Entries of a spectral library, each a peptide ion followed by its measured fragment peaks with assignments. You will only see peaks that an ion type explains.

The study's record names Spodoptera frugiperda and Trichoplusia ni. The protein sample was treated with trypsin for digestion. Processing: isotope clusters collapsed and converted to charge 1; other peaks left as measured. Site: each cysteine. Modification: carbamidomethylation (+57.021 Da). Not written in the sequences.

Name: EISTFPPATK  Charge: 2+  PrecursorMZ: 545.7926
513.30 ... 999 = y5+
848.45 ... 600 = y8+
215.14 ... 570 = a2+
660.37 ... 247 = y6+
416.25 ... 145 = y4+
243.13 ... 102 = b2+
761.42 ... 93 = y7+
495.29 ... 77 = y5-H2O+
120.08 ... 60 = imm(F)
413.20 ... 55 = b4-H2O+
225.12 ... 54 = b2-H2O+
147.11 ... 44 = y1+
367.20 ... 44 = internal PPAT
129.10 ... 42 = y1-H2O+
312.16 ... 41 = b3-H2O+
189.09 ... 33 = internal ST
266.15 ... 22 = internal PPA
161.09 ... 20 = internal ST-CO
248.16 ... 19 = y2+
830.44 ... 18 = y8-H2O+
330.69 ... 18 = y6++
221.13 ... 17 = internal TF-CO
642.36 ... 16 = y6-H2O+
171.08 ... 15 = internal ST-H2O
245.13 ... 13 = internal FP
130.09 ... 12 = y1-NH3+
415.73 ... 12 = y8-H2O++
249.12 ... 11 = internal TF
319.20 ... 11 = y3+
Match probability: 0.99

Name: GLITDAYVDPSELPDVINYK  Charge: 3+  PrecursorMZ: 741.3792
848.45 ... 999 = y7+
1274.66 ... 145 = y11+
424.22 ... 112 = y3+
751.40 ... 95 = y6+
312.16 ... 91 = internal VDP
213.09 ... 80 = internal DP
636.37 ... 78 = y5+
537.30 ... 66 = y4+
136.08 ... 64 = imm(Y)
961.53 ... 62 = y8+
288.12 ... 57 = internal TDA
143.12 ... 56 = a2+
314.13 ... 56 = internal PSE
702.34 ... 55 = internal PDVINY
1389.71 ... 54 = y12+
1177.61 ... 53 = y10+
284.20 ... 49 = b3+
296.12 ... 47 = internal PSE-H2O
571.31 ... 41 = b6+
734.37 ... 41 = b7+
171.11 ... 39 = b2+
539.28 ... 39 = internal PDVIN
833.45 ... 38 = b8+
451.18 ... 36 = internal TDAY
1261.61 ... 35 = b12+
944.51 ... 35 = y8-NH3+
215.14 ... 35 = internal IT
217.08 ... 35 = internal TD
310.18 ... 31 = y2+
948.48 ... 31 = b9+
429.16 ... 31 = internal DPSE
716.37 ... 20 = b7-H2O+
185.09 ... 20 = internal PS
385.24 ... 20 = b4+
1090.57 ... 19 = y9+
943.51 ... 19 = y8-H2O+
167.08 ... 18 = internal PS-H2O
427.22 ... 17 = internal PSEL
637.83 ... 17 = y11++
228.13 ... 16 = internal IN
129.10 ... 16 = y1-H2O+
147.11 ... 13 = y1+
407.19 ... 13 = y3-NH3+
350.14 ... 12 = internal DAY
553.30 ... 12 = b6-H2O+
263.14 ... 12 = internal YV
831.41 ... 11 = y7-NH3+
482.26 ... 11 = b5-H2O+
235.14 ... 11 = internal YV-CO
197.13 ... 11 = internal IT-H2O
500.28 ... 10 = b5+
Match probability: 0.99

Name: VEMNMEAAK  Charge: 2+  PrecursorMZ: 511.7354
794.35 ... 999 = y7+
201.12 ... 530 = a2+
923.40 ... 502 = y8+
229.12 ... 377 = b2+
663.31 ... 275 = y6+
289.19 ... 145 = y3+
549.27 ... 142 = y5+
418.23 ... 100 = y4+
246.09 ... 87 = internal MN
905.39 ... 74 = y8-H2O+
218.15 ... 58 = y2+
446.17 ... 49 = internal NMEA
375.13 ... 48 = internal EMN
646.29 ... 46 = y6-NH3+
147.11 ... 43 = y1+
357.12 ... 41 = internal EMN-H2O
506.17 ... 39 = internal EMNM
332.13 ... 27 = internal MEA
377.13 ... 26 = internal MNM
400.22 ... 22 = y4-H2O+
129.10 ... 21 = y1-H2O+
261.09 ... 19 = internal EM
130.09 ... 17 = y1-NH3+
805.32 ... 15 = b7+
243.08 ... 11 = internal EM-H2O
403.17 ... 11 = internal MEAA
Match probability: 0.99